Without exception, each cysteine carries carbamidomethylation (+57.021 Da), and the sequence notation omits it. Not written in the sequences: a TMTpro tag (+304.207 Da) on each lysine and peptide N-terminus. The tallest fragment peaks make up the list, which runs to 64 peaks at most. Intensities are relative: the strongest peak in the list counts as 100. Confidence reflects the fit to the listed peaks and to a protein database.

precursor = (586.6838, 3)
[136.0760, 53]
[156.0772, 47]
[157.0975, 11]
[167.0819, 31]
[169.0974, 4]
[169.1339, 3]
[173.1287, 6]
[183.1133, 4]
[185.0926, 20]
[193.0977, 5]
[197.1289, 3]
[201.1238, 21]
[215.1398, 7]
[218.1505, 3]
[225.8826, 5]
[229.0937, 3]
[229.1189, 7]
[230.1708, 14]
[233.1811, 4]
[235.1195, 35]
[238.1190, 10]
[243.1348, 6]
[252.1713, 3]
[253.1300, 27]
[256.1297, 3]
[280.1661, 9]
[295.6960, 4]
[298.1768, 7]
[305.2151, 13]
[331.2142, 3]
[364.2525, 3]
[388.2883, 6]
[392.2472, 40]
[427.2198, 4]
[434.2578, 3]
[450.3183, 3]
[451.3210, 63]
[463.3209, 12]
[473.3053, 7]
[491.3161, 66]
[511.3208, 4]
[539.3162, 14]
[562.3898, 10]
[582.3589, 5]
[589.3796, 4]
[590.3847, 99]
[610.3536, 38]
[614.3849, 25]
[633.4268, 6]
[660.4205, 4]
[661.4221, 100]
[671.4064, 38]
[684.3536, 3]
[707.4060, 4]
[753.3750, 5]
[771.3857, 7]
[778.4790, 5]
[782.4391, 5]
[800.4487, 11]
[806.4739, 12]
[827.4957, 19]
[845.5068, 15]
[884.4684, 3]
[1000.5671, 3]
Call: SVVAPSLEGYK
Chance of being right: 0.99
Could also be: none in contention
Chemical formula: C68[13C]14H134N14[15N]4O23 | Error: +4.3 ppm | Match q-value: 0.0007 | From protein: Pro-MCH (Pmch, P14200) | Location: 57-67 | Taxon: Rattus norvegicus | Neutral mass: 1757.030 Da
Ions assigned: 451.32 is y1; 614.38 is y2; 671.41 is y3; 800.45 is y4; 1000.57 is y6; 392.25 is b1; 491.32 is b2; 590.38 is b3; 661.42 is b4; 845.51 is b6; 782.44 is y4-18; 473.31 is b2-18; 827.50 is b6-18; 364.25 is a1; 463.32 is a2; 562.39 is a3; 633.43 is a4; 157.10 is internal PS-28; 167.08 is internal PS-18; 169.10 is internal AP; 173.13 is internal SL-28; 183.11 is internal SL-18; 185.09 is internal PS; 201.12 is internal SL; 215.14 is internal LE-28; 238.12 is internal APS-18; 243.13 is internal LE; 256.13 is internal APS; 280.17 is internal PSL-18; 298.18 is internal PSL; 427.22 is internal PSLE; 136.08 is Y immonium; 305.22 is intact tag

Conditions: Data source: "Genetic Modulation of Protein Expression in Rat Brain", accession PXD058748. Sample species: Rattus norvegicus. Sample details: material: whole brain. enzyme=trypsin. Setup: Orbitrap Fusion, HCD.